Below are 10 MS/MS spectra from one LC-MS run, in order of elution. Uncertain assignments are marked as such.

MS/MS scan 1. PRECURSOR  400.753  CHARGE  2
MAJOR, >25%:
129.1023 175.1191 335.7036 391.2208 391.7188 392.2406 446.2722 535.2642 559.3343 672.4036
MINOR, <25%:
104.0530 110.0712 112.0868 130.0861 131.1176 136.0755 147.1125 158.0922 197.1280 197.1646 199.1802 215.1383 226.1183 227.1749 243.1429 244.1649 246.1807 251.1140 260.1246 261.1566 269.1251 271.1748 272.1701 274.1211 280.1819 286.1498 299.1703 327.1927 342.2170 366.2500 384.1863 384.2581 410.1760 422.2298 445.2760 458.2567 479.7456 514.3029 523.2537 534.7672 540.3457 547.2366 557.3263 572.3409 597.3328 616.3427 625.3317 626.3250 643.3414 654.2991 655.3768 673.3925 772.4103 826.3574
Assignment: KLNALNK - 90%
Explained intensity: 24%; Bonds covered: 4 of 6; Order not shown by the fragments: L2-N3, A4-L5
Assigned peaks: y1 147.1125, y2 261.1566, y4 445.2760, y6 672.4036, b5 540.3457, y1-H2O 129.1023, y1-NH3 130.0861, y2-H2O 243.1429, y6-NH3 655.3768, p-NH3^2 392.2406

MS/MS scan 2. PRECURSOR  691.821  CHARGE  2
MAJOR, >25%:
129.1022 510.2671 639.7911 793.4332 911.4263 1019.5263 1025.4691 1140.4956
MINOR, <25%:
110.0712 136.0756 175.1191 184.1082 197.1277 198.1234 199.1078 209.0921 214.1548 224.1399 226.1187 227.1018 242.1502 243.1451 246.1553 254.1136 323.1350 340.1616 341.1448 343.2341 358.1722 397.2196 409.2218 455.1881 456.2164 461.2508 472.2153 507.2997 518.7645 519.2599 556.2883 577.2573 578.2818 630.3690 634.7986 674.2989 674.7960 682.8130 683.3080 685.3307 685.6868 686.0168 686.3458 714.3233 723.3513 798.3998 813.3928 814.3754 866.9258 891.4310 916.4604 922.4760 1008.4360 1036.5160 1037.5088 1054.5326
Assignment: NKDNPEEFYAR - 99%
Explained intensity: 52%; Bonds covered: 10 of 10; Order not shown by the fragments: none
Assigned peaks: y1 175.1191, y2 246.1553, y3 409.2218, y4 556.2883, y5 685.3307, y6 814.3754, y7 911.4263, y7^2 456.2164, y8 1025.4691, y9 1140.4956, y10^2 634.7986, b2 243.1451, b3 358.1722, b4 472.2153, y8-NH3 1008.4360, b2-NH3 226.1187, b3-H2O 340.1616, b3-NH3 341.1448, b4-NH3 455.1881, p-H2O^2 682.8130, p-NH3^2 683.3080, internal PE-CO 199.1078, internal PE-H2O 209.0921, internal PE 227.1018, immonium Y 136.0756
Probable second peptide in the scan: QLVHFDKADPEYGNGVRK, charge 3, m/z 691.69; its peaks: b2 242.1502, y6 630.3690, y7 793.4332, y8 922.4760, y9 1019.5263, b9 1054.5326

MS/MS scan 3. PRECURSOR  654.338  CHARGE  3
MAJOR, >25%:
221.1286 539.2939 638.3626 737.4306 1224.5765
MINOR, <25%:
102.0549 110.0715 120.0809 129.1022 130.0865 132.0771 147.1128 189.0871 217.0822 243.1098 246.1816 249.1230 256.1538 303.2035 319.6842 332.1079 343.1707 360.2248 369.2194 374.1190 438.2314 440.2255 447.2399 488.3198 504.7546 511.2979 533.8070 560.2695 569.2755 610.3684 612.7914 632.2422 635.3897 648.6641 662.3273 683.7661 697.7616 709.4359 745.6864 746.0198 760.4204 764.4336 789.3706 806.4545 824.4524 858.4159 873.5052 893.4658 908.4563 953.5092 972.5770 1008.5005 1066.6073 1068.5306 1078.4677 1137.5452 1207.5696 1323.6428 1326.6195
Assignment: RGEPVVVSEDEEFKNVK - 99%
Explained intensity: 76%; Bonds covered: 14 of 16; Order not shown by the fragments: R1-E3
Assigned peaks: y1 147.1128, y2 246.1816, y3 360.2248, y4 488.3198, y5 635.3897, y6 764.4336, y7 893.4658, y7^2 447.2399, y8 1008.5005, y8^2 504.7546, y9 1137.5452, y9^2 569.2755, y10 1224.5765, y10^2 612.7914, y11 1323.6428, y11^2 662.3273, b3 343.1707, b4 440.2255, b5 539.2939, b6 638.3626, b6^2 319.6842, b7 737.4306, b7^2 369.2194, b9 953.5092, b10 1068.5306, b12 1326.6195, b15^2 858.4159, y1-H2O 129.1022, y1-NH3 130.0865, y7-H2O^2 438.2314, y9-H2O^2 560.2695, b8-H2O 806.4545, a5 511.2979, a6 610.3684, a7 709.4359, p-NH3^3 648.6641, internal SE-CO 189.0871, internal SE 217.0822, internal SED 332.1079, internal EDE 374.1190, immonium E 102.0549, immonium F 120.0809

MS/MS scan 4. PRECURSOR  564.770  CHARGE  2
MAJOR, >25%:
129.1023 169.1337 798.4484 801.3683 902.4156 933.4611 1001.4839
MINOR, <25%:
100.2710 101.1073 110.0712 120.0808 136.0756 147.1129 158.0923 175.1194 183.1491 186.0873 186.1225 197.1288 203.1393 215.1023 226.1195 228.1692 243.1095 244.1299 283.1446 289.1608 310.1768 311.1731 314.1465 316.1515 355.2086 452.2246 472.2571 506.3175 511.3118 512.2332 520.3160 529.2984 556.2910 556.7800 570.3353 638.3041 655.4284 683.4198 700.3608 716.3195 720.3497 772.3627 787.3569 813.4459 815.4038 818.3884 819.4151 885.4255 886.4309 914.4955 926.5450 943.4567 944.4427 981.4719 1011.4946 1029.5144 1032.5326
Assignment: NAGAVGFSDYK - 99%
Explained intensity: 25%; Bonds covered: 7 of 10; Order not shown by the fragments: N1-A2, G6-F7, S8-D9
Assigned peaks: y1 147.1129, y2 310.1768, y4 512.2332, y6 716.3195, y8 886.4309, y9 943.4567, b2 186.0873, b3 243.1095, b4 314.1465, y1-H2O 129.1023, b6-H2O 452.2246, a2 158.0923, immonium K 101.1073, immonium F 120.0808, immonium Y 136.0756
Probable second peptide in the scan: KVTYWYGGR, charge 2, m/z 565.30; its peaks: y1 175.1194, b2 228.1692, y3 289.1608, y5 638.3041, y6 801.3683, y7 902.4156, y8 1001.4839

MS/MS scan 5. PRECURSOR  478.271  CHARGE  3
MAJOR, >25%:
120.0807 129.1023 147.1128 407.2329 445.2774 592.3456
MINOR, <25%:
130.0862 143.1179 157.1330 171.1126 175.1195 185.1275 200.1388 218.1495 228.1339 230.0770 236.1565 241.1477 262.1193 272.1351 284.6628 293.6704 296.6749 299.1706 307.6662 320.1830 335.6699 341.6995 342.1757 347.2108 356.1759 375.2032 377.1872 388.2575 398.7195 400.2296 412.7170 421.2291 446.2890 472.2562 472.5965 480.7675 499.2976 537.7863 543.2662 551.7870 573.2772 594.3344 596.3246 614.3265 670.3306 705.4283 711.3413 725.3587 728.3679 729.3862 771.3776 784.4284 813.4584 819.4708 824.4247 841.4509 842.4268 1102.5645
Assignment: RDKVDNLFGGLAK - 99%
Explained intensity: 67%; Bonds covered: 11 of 12; Order not shown by the fragments: R1-D2
Assigned peaks: y1 147.1128, y2 218.1495, y4 388.2575, y5 445.2774, y6 592.3456, y6^2 296.6749, y7 705.4283, y8 819.4708, b2 272.1351, b3 400.2296, b4 499.2976, b5 614.3265, b5^2 307.6662, b6 728.3679, b7 841.4509, b7^2 421.2291, b10 1102.5645, b10^2 551.7870, y1-H2O 129.1023, y1-NH3 130.0862, y2-H2O 200.1388, b4-H2O^2 241.1477, b6-NH3 711.3413, b6-NH3^2 356.1759, b7-NH3 824.4247, b7-NH3^2 412.7170, b10-NH3^2 543.2662, a7 813.4584, p-NH3^3 472.5965, internal GL-CO 143.1179, internal LA-CO 157.1330, internal GL 171.1126, internal LA 185.1275, internal NL 228.1339, internal DN 230.0770, internal FGG 262.1193, internal GGLA 299.1706, internal NLF 375.2032, immonium F 120.0807

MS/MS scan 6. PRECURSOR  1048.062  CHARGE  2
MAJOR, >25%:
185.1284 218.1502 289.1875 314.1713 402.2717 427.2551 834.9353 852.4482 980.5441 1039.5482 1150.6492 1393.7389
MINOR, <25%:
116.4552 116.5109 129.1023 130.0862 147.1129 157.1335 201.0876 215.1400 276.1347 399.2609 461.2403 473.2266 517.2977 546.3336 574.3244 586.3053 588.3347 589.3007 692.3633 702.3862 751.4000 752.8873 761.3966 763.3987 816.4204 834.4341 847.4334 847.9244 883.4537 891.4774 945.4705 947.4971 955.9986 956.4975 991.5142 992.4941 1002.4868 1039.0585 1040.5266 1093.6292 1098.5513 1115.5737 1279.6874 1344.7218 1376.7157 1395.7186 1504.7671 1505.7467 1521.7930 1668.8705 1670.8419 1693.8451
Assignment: IAEIFQNEGIKTYADLAAK - 99%
Explained intensity: 88%; Bonds covered: 18 of 18; Order not shown by the fragments: none
Assigned peaks: y1 147.1129, y2 218.1502, y3 289.1875, y4 402.2717, y5 517.2977, y6 588.3347, y7 751.4000, y8 852.4482, y9 980.5441, y10 1093.6292, y11 1150.6492, y12 1279.6874, y13 1393.7389, y14 1521.7930, y14^2 761.3966, y15 1668.8705, y15^2 834.9353, y16^2 891.4774, y17^2 955.9986, y18^2 991.5142, b2 185.1284, b3 314.1713, b4 427.2551, b5 574.3244, b6 702.3862, b7 816.4204, b8 945.4705, b9 1002.4868, b10 1115.5737, b12 1344.7218, b15 1693.8451, b15^2 847.4334, y1-H2O 129.1023, y1-NH3 130.0862, y8-H2O 834.4341, y13-NH3 1376.7157, y14-NH3 1504.7671, y14-NH3^2 752.8873, b10-NH3 1098.5513, a2 157.1335, a4 399.2609, a5 546.3336, p-H2O^2 1039.0585, p-NH3^2 1039.5482, internal AE 201.0876, internal FQ 276.1347, internal AEIF 461.2403, y17^2 M+1 956.4975

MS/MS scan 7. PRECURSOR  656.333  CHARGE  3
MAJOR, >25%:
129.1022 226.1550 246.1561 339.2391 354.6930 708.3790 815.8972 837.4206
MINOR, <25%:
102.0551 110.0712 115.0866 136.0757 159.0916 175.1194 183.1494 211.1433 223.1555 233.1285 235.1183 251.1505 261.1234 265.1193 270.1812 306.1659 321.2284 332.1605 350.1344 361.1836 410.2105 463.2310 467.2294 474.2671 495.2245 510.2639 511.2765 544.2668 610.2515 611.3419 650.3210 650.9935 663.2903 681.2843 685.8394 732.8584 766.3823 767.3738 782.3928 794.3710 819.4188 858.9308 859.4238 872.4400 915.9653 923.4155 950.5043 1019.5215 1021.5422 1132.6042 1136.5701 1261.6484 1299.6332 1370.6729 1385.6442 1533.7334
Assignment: HLADDSIPRLEGWWGSK - 60% / other - 40%
Assigned peaks: y5^2 332.1605, y12^2 708.3790, y15^2 858.9308, b2 251.1505, y1-H2O 129.1022, a2 223.1555, p-H2O^3 650.3210, immonium E 102.0551, immonium H 110.0712, immonium W 159.0916

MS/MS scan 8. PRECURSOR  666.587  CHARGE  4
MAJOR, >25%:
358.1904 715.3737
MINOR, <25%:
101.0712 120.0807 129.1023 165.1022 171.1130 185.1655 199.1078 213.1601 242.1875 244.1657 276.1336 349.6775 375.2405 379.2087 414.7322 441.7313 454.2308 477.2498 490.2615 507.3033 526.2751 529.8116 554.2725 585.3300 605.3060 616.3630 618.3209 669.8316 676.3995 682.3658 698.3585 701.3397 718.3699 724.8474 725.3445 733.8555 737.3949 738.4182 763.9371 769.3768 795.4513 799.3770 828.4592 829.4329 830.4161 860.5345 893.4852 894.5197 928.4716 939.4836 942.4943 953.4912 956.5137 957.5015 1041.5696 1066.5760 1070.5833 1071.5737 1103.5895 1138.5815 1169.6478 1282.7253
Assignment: GVKEPEELALMQEAC[+71.0371]NITEKGFR - 90%
Assigned peaks: y3 379.2087, y4 507.3033, y6 737.3949, y10^2 605.3060, y11^2 669.8316, y12^2 733.8555, y13^2 799.3770, b7 769.3768, b8^2 441.7313, b9 953.4912, b9^2 477.2498, b10 1066.5760, y12-H2O^2 724.8474, y12-NH3^2 725.3445, b4-NH3^2 199.1078, a2 129.1023, immonium Q 101.0712, immonium F 120.0807
Probable second peptide in the scan: VLKPGGWGVFQIPQDLSR, charge 3, m/z 666.37; its peaks: b2 213.1601, y4 490.2615, y5 618.3209, y6 715.3737, b8 795.4513, y7 828.4592, b9 894.5197, y8 956.5137, y9 1103.5895, b11 1169.6478, b12 1282.7253

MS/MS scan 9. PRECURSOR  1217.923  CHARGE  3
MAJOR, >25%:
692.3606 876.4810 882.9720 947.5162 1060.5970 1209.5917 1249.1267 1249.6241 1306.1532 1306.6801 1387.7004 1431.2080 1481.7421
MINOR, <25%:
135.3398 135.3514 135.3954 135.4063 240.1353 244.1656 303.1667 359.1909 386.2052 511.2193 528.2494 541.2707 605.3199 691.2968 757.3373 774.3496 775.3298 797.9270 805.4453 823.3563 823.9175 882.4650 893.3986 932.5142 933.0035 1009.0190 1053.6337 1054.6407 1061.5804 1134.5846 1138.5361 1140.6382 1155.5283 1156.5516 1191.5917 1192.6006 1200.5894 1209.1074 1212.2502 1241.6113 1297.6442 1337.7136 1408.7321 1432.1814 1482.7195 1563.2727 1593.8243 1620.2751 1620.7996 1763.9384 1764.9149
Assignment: IDGQNYTSYIGGDNYQVGINAANYIAALSSNKEK - 90%
Explained intensity: 37%; Bonds covered: 14 of 33; Order not shown by the fragments: I1-N5, T7-I10, G11-D13, N14-V17, G18-I19, N20-A21, N23-Y24, S30-K34
Assigned peaks: y5 605.3199, y5^2 303.1667, y6 692.3606, y7 805.4453, y8 876.4810, y9 947.5162, y10 1060.5970, y12 1337.7136, y13 1408.7321, y15 1593.8243, y17 1763.9384, y17^2 882.4650, y21^2 1134.5846, y24^2 1249.1267, b5 528.2494, b6 691.2968, b10 1155.5283, b5-NH3 511.2193, b7-H2O 774.3496, b7-NH3 775.3298, p-NH3^3 1212.2502, internal ALSS 359.1909, y17^2 M+1 882.9720

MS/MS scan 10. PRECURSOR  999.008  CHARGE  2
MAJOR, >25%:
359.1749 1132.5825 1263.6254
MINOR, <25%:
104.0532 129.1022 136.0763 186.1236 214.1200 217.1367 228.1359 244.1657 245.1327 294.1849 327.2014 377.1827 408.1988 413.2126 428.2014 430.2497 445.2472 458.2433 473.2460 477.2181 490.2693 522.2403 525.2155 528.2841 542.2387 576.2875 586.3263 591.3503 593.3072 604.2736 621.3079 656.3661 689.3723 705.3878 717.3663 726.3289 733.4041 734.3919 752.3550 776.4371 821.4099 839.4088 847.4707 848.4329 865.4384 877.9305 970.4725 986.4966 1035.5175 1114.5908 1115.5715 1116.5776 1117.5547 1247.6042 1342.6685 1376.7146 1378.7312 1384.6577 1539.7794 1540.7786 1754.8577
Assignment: MLNVYLMPGMAANPSIFK - 99%
Explained intensity: 75%; Bonds covered: 11 of 17; Order not shown by the fragments: M1-L2, P8-M10, P14-I16, F17-K18
Assigned peaks: y2 294.1849, y5 591.3503, y6 705.3878, y7 776.4371, y8 847.4707, y11 1132.5825, y12 1263.6254, y13 1376.7146, y14 1539.7794, b2 245.1327, b3 359.1749, b4 458.2433, b5 621.3079, b6 734.3919, b7 865.4384, y1-H2O 129.1022, y11-NH3 1115.5715, b5-NH3 604.2736, b6-NH3 717.3663, a2 217.1367, a4 430.2497, internal NV-CO 186.1236, internal NV 214.1200, internal LN 228.1359, internal LNV 327.2014, internal NVY 377.1827, internal YLM 408.1988, internal PSIF 445.2472, internal LNVY 490.2693, internal PGMAAN 542.2387, immonium M 104.0532, immonium Y 136.0763, y11-NH3 M+1 1116.5776, y14 M+1 1540.7786

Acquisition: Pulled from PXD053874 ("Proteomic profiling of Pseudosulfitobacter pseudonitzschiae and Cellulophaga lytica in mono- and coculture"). The study covers Cellulophaga lytica and Pseudosulfitobacter pseudonitzschiae. Sample details: material: cells from agar colonies; medium: RMAR agar (1.2% agar). Proteolytic enzyme: trypsin. Tandem mass spectra were obtained on Orbitrap Exploris 480 by means of HCD fragmentation.